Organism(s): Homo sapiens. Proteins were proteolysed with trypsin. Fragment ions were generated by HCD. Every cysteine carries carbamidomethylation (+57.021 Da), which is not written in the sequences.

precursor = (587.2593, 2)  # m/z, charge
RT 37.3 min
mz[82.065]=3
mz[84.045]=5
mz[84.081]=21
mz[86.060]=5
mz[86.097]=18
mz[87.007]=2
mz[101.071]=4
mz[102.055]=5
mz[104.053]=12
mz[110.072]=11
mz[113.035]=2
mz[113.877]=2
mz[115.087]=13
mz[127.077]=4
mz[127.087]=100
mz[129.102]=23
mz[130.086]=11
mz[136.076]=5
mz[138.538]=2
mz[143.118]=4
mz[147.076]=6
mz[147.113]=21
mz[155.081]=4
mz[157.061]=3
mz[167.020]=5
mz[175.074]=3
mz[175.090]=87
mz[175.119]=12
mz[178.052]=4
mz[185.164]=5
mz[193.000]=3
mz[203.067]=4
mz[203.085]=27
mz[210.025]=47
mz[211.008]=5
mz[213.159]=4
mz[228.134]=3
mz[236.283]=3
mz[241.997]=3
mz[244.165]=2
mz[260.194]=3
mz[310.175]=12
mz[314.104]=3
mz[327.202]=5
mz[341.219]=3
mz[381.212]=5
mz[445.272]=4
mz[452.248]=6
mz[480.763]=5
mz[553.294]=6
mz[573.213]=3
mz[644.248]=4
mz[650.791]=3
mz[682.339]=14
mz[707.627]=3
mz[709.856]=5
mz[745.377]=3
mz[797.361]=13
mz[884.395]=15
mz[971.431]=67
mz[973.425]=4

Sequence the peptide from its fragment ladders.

With m/z 587.2593 and charge 2+, the precursor has a neutral mass of 1172.504 Da.

y ions: C-terminus first, starting mass water plus a proton (19.018):
y1 147.113: +128.095 = K
y2 310.175: +163.062 = Y
y3 381.212: +71.037 = A
y4 452.248: +71.036 = A
y5 553.294: +101.046 = T
y6 682.339: +129.045 = E
y7 797.361: +115.022 = a gap consistent with D
y8 884.395: +87.034 = S
y9 971.431: +87.036 = S
From the final y ion to the full peptide (MH+): 202.08 = a gap that may be A + M, or T + T (this step gives no order)

Sequence with mass gaps: [gap 202.08]SS[gap 115.022]ETAAYK.

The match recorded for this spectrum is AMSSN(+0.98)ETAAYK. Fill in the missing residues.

AM weighs 202.078, for the gap of 202.08.
N(+0.98) weighs 115.027, for the gap of 115.022.
The peptide's calculated mass is 1172.502 Da.

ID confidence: 99%
Peaks accounted for: 175.090 = a2, 971.431 = y9, 203.085 = b2, 129.102 = y1-18, 147.113 = y1, 84.081 = K-17 immonium, 884.395 = y8, 682.339 = y6, 797.361 = y7, 104.053 = M immonium, 310.175 = y2, 130.086 = y1-17, 553.294 = y5, 452.248 = y4, 84.045 = E-18 immonium, 136.076 = Y immonium, 381.212 = y3, 102.055 = E immonium, 203.067 = int. SN(+0.98)